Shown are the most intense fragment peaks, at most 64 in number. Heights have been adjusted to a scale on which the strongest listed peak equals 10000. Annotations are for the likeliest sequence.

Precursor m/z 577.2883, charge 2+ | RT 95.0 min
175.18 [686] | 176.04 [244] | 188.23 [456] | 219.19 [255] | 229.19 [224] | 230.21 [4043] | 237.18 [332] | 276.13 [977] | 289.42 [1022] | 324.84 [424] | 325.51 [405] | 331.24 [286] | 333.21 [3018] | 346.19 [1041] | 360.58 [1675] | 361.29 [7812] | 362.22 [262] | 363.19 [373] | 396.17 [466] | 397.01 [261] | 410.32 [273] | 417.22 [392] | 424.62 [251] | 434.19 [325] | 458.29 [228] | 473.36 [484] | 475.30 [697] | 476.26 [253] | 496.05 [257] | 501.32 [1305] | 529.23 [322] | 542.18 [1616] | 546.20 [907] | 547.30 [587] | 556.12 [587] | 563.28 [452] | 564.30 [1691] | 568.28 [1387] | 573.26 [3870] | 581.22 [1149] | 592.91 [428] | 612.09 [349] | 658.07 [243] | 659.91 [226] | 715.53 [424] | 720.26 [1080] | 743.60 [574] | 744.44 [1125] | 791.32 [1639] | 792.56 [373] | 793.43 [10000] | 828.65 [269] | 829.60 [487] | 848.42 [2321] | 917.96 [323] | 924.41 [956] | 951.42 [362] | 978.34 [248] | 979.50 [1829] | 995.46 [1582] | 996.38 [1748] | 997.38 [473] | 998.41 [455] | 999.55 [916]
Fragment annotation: 175.18 (y1), 363.19 (y3), 434.19 (y4), 581.22 (y5), 793.43 (y7), 361.29 (b1), 458.29 (b2), 573.26 (b3), 720.26 (b4), 791.32 (b5), 848.42 (b6), 979.50 (b7), 346.19 (y3-NH3), 417.22 (y4-NH3), 563.28 (y5-H2O), 564.30 (y5-NH3), 333.21 (a1), 951.42 (a7), 568.28 (precursor-H2O(2+)), 362.22 (b1 13C)
Shortlist:
#1 (tmt)-MPDFAGMR (99%)
Modifications: a TMT 6/10/11-plex tag on the N-terminus | Theoretical neutral mass: 1152.5623 Da | Precursor error: -0.2 ppm | Matched intensity: 57% | Backbone bonds with an ion: 7 of 7 | Residues whose order the peaks leave open: none

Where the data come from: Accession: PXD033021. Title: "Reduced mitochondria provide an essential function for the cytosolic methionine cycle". The sample was obtained from Paratrimastix pyriformis. The proteins underwent trypsin digestion. The instrument in this experiment was Orbitrap Fusion; ions were fragmented by CID. Fragments were measured at unit resolution, so match them within 0.5 m/z.